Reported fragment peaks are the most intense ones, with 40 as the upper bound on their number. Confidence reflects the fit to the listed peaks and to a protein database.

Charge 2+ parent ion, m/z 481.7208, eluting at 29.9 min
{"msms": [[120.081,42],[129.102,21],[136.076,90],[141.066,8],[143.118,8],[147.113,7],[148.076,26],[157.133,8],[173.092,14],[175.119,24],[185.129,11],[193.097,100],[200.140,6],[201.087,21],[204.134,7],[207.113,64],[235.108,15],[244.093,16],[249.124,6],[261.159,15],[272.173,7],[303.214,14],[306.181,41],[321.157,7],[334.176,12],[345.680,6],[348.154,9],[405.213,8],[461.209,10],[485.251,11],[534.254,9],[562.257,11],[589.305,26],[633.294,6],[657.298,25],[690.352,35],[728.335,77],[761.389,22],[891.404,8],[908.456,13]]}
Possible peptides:
1) AYAD(cam)FYR	fairly high
Elemental formula: C45H59N11O13
Precursor mass error: -2.4 ppm
Matched intensity: 44%
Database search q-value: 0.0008
From protein: Cytochrome c oxidase subunit 6C (A0A3Q2IAA5)
Position in protein: 60-66
Observed mass: 961.427 Da
Identified fragments:
175.12 y(1)
485.25 y(3)
657.30 y(4)
728.34 y(5)
891.40 y(6)
235.11 b(2)
321.16 y(2)-NH3
207.11 a(2)
244.09 AD(cam) internal
120.08 immonium F
136.08 immonium Y

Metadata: The sample was taken from Equus caballus. Experimental condition: material: embryo (conceptus). The enzyme used for digestion was trypsin. Fragmentation: HCD; instrument: Q Exactive HF.